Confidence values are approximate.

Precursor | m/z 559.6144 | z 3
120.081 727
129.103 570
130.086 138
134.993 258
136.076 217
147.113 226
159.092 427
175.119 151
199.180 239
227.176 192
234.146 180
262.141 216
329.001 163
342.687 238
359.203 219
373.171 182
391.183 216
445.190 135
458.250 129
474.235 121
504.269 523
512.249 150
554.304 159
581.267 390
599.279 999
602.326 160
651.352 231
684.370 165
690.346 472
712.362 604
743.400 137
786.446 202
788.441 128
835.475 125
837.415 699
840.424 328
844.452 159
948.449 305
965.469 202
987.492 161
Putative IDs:
  ERPESIQFWLEDK (99%)
Chemical formula: C76H113N19O24
Calculated mass: 1675.8206 Da
Precursor mass error: +0.5 ppm
Matched intensity: 70%
Backbone bonds with an ion: 9 of 12
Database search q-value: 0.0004
Precursor neutral mass: 1675.821 Da
Residues the ladder does not order: E1-E4
Explained peaks:
- 147.113: y1+
- 262.141: y2+
- 391.183: y3+
- 504.269: y4+
- 690.346: y5+
- 837.415: y6+
- 965.469: y7+
- 512.249: b4+
- 599.279: b5+
- 712.362: b6+
- 840.424: b7+
- 987.492: b8+
- 129.103: y1-H2O+
- 130.086: y1-NH3+
- 373.171: y3-H2O+
- 948.449: y7-NH3+
- 474.235: y7-H2O++
- 581.267: b5-H2O+
- 684.370: a6+
- 120.081: F immonium
- 159.092: W immonium

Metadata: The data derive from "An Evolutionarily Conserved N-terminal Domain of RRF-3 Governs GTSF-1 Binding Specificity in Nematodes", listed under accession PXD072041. The study's record names Caenorhabditis briggsae and Pristionchus pacificus. Experimental condition: material: whole animals (gravid adults); genotype: wild type; treatment: IgG control (rabbit IgG); time: adult; extract: immunoprecipitation. Proteins were cut into peptides with trypsin. Fragmentation by HCD; spectra measured on Q Exactive Plus.